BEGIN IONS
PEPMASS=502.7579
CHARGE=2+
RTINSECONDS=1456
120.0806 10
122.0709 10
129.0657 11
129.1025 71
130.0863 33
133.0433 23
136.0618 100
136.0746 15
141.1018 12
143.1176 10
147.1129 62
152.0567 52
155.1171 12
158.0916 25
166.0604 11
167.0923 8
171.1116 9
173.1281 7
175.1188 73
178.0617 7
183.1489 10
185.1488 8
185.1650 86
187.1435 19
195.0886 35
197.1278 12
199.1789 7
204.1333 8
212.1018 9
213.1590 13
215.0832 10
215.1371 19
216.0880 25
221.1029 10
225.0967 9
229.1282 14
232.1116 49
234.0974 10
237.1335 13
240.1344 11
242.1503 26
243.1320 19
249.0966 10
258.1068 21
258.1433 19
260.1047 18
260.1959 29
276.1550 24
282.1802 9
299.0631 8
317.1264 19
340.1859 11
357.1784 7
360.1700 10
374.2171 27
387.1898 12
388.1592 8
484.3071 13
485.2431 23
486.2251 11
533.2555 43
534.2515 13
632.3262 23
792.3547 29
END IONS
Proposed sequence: LVC[Carbamidomethyl]VGAEEK (high)
Modifications: carbamidomethylation on C3
Chemical formula: C42H73N11O15S
Backbone bonds with an ion: 5 of 8
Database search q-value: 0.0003
Source protein: Glutathione reductase (gor, B4EZ75)
Protein's organism: Proteus mirabilis
Observed mass: 1003.501 Da
Assignments: a2 (185.1650) | y1-H2O (129.1025) | y1 (147.1129) | y5 (533.2555) | y1-NH3 (130.0863) | y7 (792.3547) | y2 (276.1550) | immonium C(cam) (133.0433) | y6 (632.3262) | int. GAE (258.1068) | y2-H2O (258.1433) | int. C[Carbamidomethyl]VG (317.1264) | b2 (213.1590) | y3-H2O (387.1898) | int. VGAE (357.1784)

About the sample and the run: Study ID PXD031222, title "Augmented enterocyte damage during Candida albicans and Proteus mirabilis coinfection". Species listed for the study: Candida albicans and Proteus mirabilis HI4320. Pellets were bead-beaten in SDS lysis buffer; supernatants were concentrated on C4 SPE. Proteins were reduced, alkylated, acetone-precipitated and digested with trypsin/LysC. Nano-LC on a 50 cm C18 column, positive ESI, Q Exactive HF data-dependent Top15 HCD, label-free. Sample details: strain: HI4320; medium: KBM cell culture medium; treatment: none (unconditioned medium); time: 5 h. The protease here was trypsin. For these measurements the instrument was Q Exactive HF.